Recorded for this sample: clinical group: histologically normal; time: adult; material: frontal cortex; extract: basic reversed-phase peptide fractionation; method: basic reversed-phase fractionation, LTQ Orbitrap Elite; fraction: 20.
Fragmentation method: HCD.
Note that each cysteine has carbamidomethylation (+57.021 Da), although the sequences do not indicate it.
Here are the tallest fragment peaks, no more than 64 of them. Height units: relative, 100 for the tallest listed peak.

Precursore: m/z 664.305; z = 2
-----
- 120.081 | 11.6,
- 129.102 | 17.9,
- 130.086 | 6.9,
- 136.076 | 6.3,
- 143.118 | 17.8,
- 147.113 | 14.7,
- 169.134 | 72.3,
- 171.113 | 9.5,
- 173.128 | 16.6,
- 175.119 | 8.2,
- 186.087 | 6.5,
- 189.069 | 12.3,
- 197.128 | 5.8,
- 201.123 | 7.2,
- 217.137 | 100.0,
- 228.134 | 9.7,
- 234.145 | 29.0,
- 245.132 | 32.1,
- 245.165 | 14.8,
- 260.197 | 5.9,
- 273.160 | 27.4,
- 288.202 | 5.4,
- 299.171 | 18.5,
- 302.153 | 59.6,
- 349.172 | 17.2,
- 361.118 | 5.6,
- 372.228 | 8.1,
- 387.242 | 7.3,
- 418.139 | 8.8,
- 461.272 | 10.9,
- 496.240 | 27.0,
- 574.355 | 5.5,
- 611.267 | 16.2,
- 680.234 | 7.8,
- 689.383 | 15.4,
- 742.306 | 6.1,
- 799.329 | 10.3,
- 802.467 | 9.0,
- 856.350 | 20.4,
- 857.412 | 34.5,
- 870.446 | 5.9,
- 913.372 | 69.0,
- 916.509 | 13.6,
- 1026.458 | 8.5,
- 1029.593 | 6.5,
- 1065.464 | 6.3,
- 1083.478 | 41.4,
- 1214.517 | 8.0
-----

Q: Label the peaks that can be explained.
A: 147.113 (y1+ +K), 234.145 (y2+ +S), 349.172 (y3+ +D), 496.240 (y4+ +F), 611.267 (y5+ +D), 742.306 (y6+ +M), 799.329 (y7+ +G), 856.350 (y8+ +G), 913.372 (y9+ +G), 1026.458 (y10+ +L), 1083.478 (y11+ +G), 1214.517 (y12+ +M), 245.132 (b2+ +IM), 302.153 (b3+ +G), 129.102 (y1-H2O+), 130.086 (y1-NH3+), 1065.464 (y11-H2O+), 217.137 (a2+), 143.118 (int(GL-CO)), 171.113 (int(GL)), 189.069 (int(MG)), 228.134 (int(GLG)), 361.118 (int(GGMD)), 120.081 (imm. F)

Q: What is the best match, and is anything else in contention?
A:
1. IMGLGGGMDFDSK | 0.99

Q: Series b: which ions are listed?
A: b2 and b3.

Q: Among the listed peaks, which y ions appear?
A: y1, y2, y3, y4, y5, y6, y7, y8, y9, y10, y11 and y12.

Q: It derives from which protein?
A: NAD-dependent protein deacetylase sirtuin-2 (SIRT2, Q8IXJ6), residues 300 to 312.

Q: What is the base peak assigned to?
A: m/z 217.137 is labelled a2+, which refers to the first 2 residues (IM), charge 1+, minus CO.